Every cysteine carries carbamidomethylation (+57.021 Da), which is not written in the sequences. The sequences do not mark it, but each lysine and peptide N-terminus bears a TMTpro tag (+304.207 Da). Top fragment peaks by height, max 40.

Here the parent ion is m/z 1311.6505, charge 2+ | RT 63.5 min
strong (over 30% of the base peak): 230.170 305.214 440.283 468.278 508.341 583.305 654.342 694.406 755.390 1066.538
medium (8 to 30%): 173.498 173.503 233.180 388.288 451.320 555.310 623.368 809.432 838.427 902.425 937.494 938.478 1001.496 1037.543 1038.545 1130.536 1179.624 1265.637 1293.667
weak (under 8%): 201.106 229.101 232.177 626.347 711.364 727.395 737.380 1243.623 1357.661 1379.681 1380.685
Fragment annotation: [(508.34, "y2"), (583.31, "b2"), (468.28, "b1"), (694.41, "y4"), (755.39, "b4"), (305.21, "cleaved tag"), (1066.54, "b7-CH4SO"), (654.34, "b3"), (440.28, "a1"), (838.43, "b5-CH4SO"), (1265.64, "y9"), (623.37, "y3"), (451.32, "y1"), (555.31, "a2"), (902.43, "b5"), (938.48, "y6"), (1130.54, "b7"), (809.43, "y5"), (937.49, "b6-CH4SO"), (1038.55, "y7 iso1"), (1037.54, "y7"), (1001.50, "b6"), (1179.62, "b8-CH4SO"), (1293.67, "b9-CH4SO"), (229.10, "internal PM"), (201.11, "internal PM-CO"), (727.40, "a4"), (1380.69, "y10 iso1"), (737.38, "b4-H2O"), (1379.68, "y10"), (626.35, "a3"), (1243.62, "b8"), (1357.66, "b9")]
Shortlist:
1) YDATM[+15.9949]VEINPMVEDADGK: 99%
Modified residues: oxidation on M5 | Chemical formula: C100[13C]14H182N22[15N]4O39S2 | Theoretical neutral mass: 2621.2850 Da | Precursor error: +0.6 ppm | Explained intensity: 88% | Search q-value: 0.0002 | Residues whose order the peaks leave open: P10-M11

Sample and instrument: Sample: Rattus norvegicus. Sample conditions: material: whole brain. Protein digestion was performed with trypsin. Fragmentation by HCD; spectra measured on Orbitrap Fusion.